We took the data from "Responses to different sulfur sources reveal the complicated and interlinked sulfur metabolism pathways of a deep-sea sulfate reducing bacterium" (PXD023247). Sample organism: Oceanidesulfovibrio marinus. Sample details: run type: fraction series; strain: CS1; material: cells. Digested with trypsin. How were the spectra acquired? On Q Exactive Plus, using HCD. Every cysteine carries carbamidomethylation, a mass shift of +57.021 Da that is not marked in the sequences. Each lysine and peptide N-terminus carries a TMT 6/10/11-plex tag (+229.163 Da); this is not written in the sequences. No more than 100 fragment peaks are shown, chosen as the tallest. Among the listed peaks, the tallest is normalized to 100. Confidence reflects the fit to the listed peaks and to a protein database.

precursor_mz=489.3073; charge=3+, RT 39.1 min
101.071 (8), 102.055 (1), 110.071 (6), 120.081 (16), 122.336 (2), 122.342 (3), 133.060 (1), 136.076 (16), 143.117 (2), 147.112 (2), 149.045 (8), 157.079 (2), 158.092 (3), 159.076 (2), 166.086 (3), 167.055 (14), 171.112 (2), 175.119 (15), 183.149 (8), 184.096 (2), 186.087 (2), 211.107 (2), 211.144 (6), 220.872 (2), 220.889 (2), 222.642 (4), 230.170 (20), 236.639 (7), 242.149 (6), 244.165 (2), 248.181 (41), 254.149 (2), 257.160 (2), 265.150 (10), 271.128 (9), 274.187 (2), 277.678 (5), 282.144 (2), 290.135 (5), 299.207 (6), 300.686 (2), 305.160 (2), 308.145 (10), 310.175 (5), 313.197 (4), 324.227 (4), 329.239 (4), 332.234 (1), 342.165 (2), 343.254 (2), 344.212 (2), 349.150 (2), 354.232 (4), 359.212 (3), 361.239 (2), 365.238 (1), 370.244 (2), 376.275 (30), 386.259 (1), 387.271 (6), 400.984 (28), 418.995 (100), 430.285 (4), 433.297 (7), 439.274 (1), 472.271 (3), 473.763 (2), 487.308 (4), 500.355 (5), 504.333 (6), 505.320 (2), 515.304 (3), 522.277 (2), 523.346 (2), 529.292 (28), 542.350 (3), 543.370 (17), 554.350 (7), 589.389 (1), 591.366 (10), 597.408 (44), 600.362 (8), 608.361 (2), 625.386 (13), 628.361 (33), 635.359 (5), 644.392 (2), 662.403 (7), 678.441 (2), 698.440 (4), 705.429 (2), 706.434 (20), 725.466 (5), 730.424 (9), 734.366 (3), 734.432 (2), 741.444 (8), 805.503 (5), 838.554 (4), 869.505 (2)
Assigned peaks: y1 at 175.119, y2 at 274.187, y3 at 387.271, y4 at 500.355, y5 at 597.408, y5++ at 299.207, y6 at 725.466, y7 at 838.554, b1 at 344.212, b2 at 472.271, b3 at 529.292, b4 at 628.361, b5 at 741.444, b6 at 869.505, y1-NH3 at 158.092, y2-NH3 at 257.160, y3-NH3 at 370.244, a4 at 600.362, int(PIL) at 324.227, Imm-Q at 101.071, intact tag at 230.170
Match: NQGVLQPILVR
Conf.: 0.99
Elemental formula: C63[13C]4H117N18[15N]O17 | Cleavages seen: 10 of 10 | Source protein: Chromosome partitioning protein ParB (DQK91_04125, A0A6P1ZJU7) | Position in protein: 61-71 | Precursor neutral mass: 1464.900 Da | Order not fixed by the main ion series: none